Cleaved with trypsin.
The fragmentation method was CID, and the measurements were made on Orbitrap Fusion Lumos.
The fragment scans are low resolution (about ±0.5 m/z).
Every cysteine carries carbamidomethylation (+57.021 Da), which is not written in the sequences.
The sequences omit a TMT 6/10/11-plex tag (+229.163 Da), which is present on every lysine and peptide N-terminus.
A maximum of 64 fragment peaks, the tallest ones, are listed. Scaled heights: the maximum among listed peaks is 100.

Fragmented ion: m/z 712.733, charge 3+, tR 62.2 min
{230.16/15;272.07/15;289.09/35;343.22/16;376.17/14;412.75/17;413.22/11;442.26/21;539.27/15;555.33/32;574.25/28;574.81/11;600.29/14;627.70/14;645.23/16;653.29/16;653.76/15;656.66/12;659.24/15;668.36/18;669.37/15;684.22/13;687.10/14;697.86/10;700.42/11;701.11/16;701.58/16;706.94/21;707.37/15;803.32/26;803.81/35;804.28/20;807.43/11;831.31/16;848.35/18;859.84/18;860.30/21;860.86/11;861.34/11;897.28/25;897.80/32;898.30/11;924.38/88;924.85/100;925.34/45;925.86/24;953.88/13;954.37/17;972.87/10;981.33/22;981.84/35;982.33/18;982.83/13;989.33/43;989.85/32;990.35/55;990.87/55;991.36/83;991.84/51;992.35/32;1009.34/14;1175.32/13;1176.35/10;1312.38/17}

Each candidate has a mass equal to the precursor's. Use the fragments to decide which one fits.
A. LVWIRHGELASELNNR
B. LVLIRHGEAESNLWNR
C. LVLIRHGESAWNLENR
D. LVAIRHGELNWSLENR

It is C, LVLIRHGESAWNLENR. b and y ions that find a matching peak: 10 for A, 16 for B, 20 for C and 10 for D.

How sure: 99%
Interpreted peaks: [(272.07, "y2-NH3"), (289.09, "y2"), (343.22, "b1"), (412.75, "b5^2"), (442.26, "b2"), (555.33, "b3"), (574.25, "b8^2"), (645.23, "y5"), (653.29, "b10^2"), (656.66, "y11^2"), (668.36, "b4"), (706.94, "precursor-H2O^3"), (803.81, "b12^2"), (831.31, "y6"), (848.35, "y14^2"), (859.84, "b13^2"), (897.80, "y15^2"), (924.85, "b14^2"), (981.84, "b15^2"), (989.33, "y8")]